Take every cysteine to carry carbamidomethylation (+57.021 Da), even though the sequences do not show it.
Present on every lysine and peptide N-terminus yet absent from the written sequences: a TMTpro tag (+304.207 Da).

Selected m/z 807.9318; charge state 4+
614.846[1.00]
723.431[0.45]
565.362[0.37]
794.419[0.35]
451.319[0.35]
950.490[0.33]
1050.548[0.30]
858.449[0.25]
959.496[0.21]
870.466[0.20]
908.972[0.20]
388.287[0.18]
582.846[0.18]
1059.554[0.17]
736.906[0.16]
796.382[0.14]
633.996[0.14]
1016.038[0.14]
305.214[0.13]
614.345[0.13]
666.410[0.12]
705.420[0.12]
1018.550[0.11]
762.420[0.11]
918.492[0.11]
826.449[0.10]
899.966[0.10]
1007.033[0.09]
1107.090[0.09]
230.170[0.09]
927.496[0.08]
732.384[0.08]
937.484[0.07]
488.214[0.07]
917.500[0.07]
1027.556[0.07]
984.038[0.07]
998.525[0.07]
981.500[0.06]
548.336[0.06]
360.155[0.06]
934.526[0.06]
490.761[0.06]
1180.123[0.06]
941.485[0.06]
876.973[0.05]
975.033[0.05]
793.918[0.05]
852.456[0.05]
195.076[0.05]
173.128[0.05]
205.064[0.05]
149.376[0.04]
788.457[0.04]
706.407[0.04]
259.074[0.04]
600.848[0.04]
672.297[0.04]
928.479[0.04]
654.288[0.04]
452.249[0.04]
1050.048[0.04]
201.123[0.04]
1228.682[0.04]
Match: M[Oxidation]QTDKPFDQTTISLQM[Oxidation]GTNK - secure
Modifications: oxidation on M1 and oxidation on M16
Elemental formula: C120[13C]21H233N29[15N]6O45S2
Precursor mass error: -0.2 ppm
Cleavages seen: 16 of 19
From protein: Calponin-3 (CNN3, Q15417)
Position in protein: 193-212
Protein's organism: Homo sapiens
Neutral mass: 3227.698 Da
Order not shown by the fragments: Q2-D4, P6-F7
Fragment assignments:
614.846[1.00] "b5^2"
723.431[0.45] "y4"
565.362[0.37] "y2"
794.419[0.35] "b8^2"
451.319[0.35] "y1"
950.490[0.33] "b11-H2O^2"
1050.548[0.30] "b13-H2O^2"
858.449[0.25] "b9^2"
959.496[0.21] "b11^2"
870.466[0.20] "y5"
908.972[0.20] "b10^2"
388.287[0.18] "?"
582.846[0.18] "?"
1059.554[0.17] "b13^2"
736.906[0.16] "b7^2"
796.382[0.14] "b4"
633.996[0.14] "?"
1016.038[0.14] "b12^2"
305.214[0.13] "tag ion"
614.345[0.13] "?"
666.410[0.12] "y3"
705.420[0.12] "y4-H2O"
1018.550[0.11] "?"
762.420[0.11] "?"
918.492[0.11] "?"
826.449[0.10] "?"
899.966[0.10] "b10-H2O^2"
1007.033[0.09] "b12-H2O^2"
1107.090[0.09] "b14-H2O^2"
230.170[0.09] "?"
927.496[0.08] "?"
732.384[0.08] "b4-CH4SO"
937.484[0.07] "?"
488.214[0.07] "int(PFDQ)"
917.500[0.07] "?"
1027.556[0.07] "?"
984.038[0.07] "?"
998.525[0.07] "y6"
981.500[0.06] "y6-NH3"
548.336[0.06] "y2-NH3"
360.155[0.06] "int(PFD)"
934.526[0.06] "y6-CH4SO"
490.761[0.06] "y6-H2O^2"
1180.123[0.06] "b15^2"
941.485[0.06] "?"
876.973[0.05] "?"
975.033[0.05] "?"
793.918[0.05] "?"
852.456[0.05] "y5-H2O"
195.076[0.05] "?"
173.128[0.05] "int(IS-CO)"
205.064[0.05] "int(M[Oxidation]G)"
149.376[0.04] "?"
788.457[0.04] "?"
706.407[0.04] "y4-NH3"
259.074[0.04] "?"
600.848[0.04] "?"
672.297[0.04] "?"
928.479[0.04] "?"
654.288[0.04] "?"
452.249[0.04] "b1"
1050.048[0.04] "?"
201.123[0.04] "int(IS)"
1228.682[0.04] "b5"

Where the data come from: Taxon: Homo sapiens. Sample conditions: strain: GSC456; material: glioblastoma stem cells; health: glioblastoma; fraction: 04. Cleavage enzyme: trypsin. Acquisition details: instrument Orbitrap Fusion Lumos, fragmentation HCD.